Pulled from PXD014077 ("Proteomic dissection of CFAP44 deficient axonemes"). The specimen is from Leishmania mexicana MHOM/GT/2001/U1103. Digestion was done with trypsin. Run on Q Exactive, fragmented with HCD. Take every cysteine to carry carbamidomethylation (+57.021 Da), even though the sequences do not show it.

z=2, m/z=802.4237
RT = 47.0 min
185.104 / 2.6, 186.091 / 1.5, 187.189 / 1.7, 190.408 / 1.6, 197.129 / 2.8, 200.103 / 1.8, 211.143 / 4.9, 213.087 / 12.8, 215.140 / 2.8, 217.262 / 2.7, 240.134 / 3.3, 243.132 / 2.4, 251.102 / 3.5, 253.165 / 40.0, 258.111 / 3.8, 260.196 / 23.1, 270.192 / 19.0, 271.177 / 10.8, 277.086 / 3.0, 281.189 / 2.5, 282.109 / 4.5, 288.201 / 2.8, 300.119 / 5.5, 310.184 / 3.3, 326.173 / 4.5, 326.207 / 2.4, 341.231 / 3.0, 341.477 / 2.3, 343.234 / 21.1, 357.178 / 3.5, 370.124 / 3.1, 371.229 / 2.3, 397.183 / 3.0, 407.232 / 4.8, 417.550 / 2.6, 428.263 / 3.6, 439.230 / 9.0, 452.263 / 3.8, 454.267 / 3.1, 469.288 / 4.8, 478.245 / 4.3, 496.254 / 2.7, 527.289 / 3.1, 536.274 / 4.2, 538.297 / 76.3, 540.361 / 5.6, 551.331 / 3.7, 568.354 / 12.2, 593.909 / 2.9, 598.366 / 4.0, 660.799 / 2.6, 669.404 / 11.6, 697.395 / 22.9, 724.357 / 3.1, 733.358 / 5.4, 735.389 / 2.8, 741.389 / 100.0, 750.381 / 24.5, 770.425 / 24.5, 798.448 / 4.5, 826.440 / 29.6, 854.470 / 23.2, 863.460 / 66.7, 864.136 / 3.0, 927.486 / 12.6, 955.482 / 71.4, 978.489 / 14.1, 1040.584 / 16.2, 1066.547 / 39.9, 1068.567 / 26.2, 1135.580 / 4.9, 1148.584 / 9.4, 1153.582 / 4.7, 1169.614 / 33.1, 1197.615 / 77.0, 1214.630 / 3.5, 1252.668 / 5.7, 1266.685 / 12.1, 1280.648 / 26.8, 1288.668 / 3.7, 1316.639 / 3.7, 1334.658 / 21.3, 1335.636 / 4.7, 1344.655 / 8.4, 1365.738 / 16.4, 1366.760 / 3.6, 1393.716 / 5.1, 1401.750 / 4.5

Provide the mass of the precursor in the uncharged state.
1602.833 Da, found by subtracting 1.00728 from the m/z and multiplying the difference by 2.

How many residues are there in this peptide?
Its length is 13 residues.

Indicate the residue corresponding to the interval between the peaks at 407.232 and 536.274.
The residue matching the gap of 129.042 is glutamate (E), residue mass 129.043.

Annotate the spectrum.
253.165 (b2-NH3), 260.196 (y2), 270.192 (b2), 341.231 (b3), 343.234 (y3-CH4SO), 357.178 (int. QVE), 407.232 (y3), 452.263 (b4-NH3), 469.288 (b4), 478.245 (b8++), 536.274 (y4), 540.361 (a5), 551.331 (b5-NH3), 568.354 (b5), 669.404 (a6), 697.395 (b6), 770.425 (p-CH4SO++), 798.448 (a7), 826.440 (b7), 927.486 (a8), 955.482 (b8), 1068.567 (b9), 1169.614 (a10), 1197.615 (b10), 1280.648 (b11-CH4SO), 1316.639 (y11-H2O), 1334.658 (y11), 1344.655 (b11)

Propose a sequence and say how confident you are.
{"LRAQVEEELEM(ox)LK": "99%"}
Probably mixed in: LRGEAVDLPDSYLR (2+), giving 288.201 (y2), 527.289 (b5), 538.297 (y4), 741.389 (b7), 750.381 (y6), 854.470 (b8), 863.460 (y7), 978.489 (y8), 1066.547 (b10), 1153.582 (b11)